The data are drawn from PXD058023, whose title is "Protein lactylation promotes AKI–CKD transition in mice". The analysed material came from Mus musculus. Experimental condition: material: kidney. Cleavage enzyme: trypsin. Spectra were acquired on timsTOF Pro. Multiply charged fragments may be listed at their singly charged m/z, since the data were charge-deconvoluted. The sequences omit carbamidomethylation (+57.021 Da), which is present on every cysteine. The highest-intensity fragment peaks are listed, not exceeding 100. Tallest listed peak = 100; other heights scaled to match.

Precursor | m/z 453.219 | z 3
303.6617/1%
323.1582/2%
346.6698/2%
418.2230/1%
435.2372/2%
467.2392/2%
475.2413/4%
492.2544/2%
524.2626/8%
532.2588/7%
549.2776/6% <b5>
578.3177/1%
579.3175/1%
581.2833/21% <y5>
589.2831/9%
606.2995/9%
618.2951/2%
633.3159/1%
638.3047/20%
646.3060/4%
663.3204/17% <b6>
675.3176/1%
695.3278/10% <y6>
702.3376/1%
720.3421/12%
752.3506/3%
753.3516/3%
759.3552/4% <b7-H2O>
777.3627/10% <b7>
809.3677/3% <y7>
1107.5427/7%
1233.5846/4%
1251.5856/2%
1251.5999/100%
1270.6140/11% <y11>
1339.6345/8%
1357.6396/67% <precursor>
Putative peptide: STNVFNNSSYPK
Confidence: doubtful
Measured neutral mass: 1356.635 Da